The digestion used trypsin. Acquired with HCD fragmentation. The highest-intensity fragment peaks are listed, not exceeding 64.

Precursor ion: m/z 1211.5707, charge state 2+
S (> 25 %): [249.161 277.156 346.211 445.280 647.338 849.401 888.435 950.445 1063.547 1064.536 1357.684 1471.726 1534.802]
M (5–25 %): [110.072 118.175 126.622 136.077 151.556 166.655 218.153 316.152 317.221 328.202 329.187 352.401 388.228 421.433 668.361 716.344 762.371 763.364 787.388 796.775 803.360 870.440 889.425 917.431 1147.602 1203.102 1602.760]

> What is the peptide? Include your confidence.
* YIVDTNNMNFFITSDSDVQAK (99%)

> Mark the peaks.
218.153 (y2+) | 346.211 (y3+) | 445.280 (y4+) | 647.338 (y6+) | 762.371 (y7+) | 849.401 (y8+) | 950.445 (y9+) | 1063.547 (y10+) | 1357.684 (y12+) | 1471.726 (y13+) | 1602.760 (y14+) | 277.156 (b2+) | 328.202 (y3-H2O+) | 329.187 (y3-NH3+) | 803.360 (b7-NH3+) | 249.161 (a2+) | 316.152 (int VDT) | 136.077 (imm. Y)

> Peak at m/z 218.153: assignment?
Peak m/z 218.153 -> y2+: the last 2 residues (AK), charge 1+.

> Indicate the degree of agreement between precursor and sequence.
Taking 1211.5652 as the calculated m/z, the error equals +4.5 ppm.

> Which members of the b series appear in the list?
b2.

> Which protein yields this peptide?
Presequence protease, mitochondrial (CYM1, P32898), residues 747 to 767.